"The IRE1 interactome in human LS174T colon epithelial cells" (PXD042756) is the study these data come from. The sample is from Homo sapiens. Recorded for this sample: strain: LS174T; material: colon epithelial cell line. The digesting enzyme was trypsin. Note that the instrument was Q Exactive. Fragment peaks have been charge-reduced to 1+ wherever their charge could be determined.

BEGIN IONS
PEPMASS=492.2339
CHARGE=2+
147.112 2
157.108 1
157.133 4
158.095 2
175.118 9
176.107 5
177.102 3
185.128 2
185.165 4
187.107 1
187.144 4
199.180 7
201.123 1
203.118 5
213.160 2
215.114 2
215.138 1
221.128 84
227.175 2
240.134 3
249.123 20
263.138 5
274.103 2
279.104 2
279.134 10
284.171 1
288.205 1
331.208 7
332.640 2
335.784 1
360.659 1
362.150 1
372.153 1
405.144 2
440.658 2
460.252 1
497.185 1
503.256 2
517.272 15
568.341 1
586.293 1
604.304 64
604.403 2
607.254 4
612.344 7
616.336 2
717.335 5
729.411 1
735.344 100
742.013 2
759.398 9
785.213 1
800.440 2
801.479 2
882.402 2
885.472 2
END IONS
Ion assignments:
175.12,y1 +R
331.21,y3 +VG
460.25,y4 +E
517.27,y5 +G
604.30,y6 +S
735.34,y7 +M
249.12,b2 +TF
157.11,y1-18
215.11,y2-17
586.29,y6-18
717.34,y7-18
362.15,b3-18
221.13,a2
274.10,int. SGE
405.14,int. MSGE
Call: TFMSGEVGR
Reliability: confident
Modifications: none; Molecular formula: C41H66N12O14S; Calculated monoisotopic mass: 982.4542 Da; Error: -1.0 ppm; Explained intensity: 73%; Bond coverage: 6 of 8; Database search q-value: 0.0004; Precursor neutral mass: 982.453 Da